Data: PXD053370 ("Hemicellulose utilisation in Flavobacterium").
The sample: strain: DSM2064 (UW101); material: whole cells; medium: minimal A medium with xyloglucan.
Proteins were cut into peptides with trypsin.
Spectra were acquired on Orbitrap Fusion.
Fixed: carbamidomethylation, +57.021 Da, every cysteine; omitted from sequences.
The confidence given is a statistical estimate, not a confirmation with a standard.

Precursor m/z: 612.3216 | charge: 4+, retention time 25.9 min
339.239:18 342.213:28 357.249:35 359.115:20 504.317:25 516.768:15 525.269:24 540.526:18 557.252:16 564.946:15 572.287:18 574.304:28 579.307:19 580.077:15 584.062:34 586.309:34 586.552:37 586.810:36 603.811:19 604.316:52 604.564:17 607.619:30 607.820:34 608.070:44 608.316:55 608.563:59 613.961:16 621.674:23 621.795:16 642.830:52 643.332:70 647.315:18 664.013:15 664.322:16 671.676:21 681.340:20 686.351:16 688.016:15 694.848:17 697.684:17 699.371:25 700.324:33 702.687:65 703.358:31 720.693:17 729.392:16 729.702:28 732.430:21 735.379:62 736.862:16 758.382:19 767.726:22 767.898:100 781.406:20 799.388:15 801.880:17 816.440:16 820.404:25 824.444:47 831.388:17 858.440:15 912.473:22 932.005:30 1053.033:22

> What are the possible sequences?
NKVDENVIHIHGDKDEVFPIK (99%)

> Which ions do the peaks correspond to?
339.239 y3-H2O | 342.213 b3 | 357.249 y3 | 504.317 y4 | 525.269 b9^2 | 572.287 b15^3 | 574.304 y10^2 | 607.820 parent-H2O^4 | 608.070 parent-NH3^4 | 608.316 parent-NH3^4 13C | 608.563 parent-NH3^4 13C2 | 642.830 y11^2 | 643.332 y11^2 13C | 664.013 y17^3 | 699.371 y12^2 | 700.324 b6 | 729.702 b19^3 | 732.430 y6 | 735.379 y19^3 | 767.898 y13^2 | 799.388 b7 | 824.444 y14^2 | 912.473 b8 | 1053.033 y18^2

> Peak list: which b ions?
b3, b6, b7, b8, b9, b15 and b19.

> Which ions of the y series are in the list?
y3, y4, y6, y10, y11, y12, y13, y14, y17, y18 and y19.

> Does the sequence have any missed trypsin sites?
2 missed, following K2 and K14.